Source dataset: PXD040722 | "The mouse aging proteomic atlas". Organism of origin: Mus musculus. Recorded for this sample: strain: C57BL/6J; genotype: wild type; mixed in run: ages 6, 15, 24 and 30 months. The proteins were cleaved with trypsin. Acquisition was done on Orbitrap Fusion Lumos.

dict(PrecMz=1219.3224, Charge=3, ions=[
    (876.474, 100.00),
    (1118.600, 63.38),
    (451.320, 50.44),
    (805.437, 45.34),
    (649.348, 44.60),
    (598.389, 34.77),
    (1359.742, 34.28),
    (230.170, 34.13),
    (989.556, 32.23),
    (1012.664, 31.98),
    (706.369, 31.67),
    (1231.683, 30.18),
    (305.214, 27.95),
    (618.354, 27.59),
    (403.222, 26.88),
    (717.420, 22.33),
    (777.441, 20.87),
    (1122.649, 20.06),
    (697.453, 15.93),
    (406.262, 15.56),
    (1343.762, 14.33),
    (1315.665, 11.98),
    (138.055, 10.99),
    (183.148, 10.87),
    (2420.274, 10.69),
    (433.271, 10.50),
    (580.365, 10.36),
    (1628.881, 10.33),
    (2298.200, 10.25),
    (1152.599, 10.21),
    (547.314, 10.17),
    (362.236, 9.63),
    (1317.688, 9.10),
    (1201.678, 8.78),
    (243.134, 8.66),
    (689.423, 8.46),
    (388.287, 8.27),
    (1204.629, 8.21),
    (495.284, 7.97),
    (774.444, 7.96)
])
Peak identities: 451.320 is y1 +K[TMTpro] | 580.365 is y2 +E | 1012.664 is y3 +K[TMTpro] | 1343.762 is y6 +SED | 406.262 is b1 +[TMTpro]-T | 649.348 is b3 +QD | 706.369 is b4 +G | 805.437 is b5 +V | 876.474 is b6 +A | 989.556 is b7 +L | 1118.600 is b8 +E | 1231.683 is b9 +I | 1359.742 is b10 +Q | 777.441 is y8-H2O^2 | 1204.629 is y16-NH3^2 | 243.134 is int. LE | 305.214 is tag ion
Sequence: [TMTpro]-TQDGVALEIQPLNSQEGLDSEDK[TMTpro]EK[TMTpro]
Confidence in the match: very high, 99%
PTMs: a TMTpro tag on the N-terminus, a TMTpro tag on K23 and a TMTpro tag on K25
Theoretical neutral mass: 3654.9410 Da
Error: +1.2 ppm
Intensity explained: 63%
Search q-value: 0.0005
Organism: Mus musculus
Order taken from the database: Q2-D3, P11-D19, S20-D22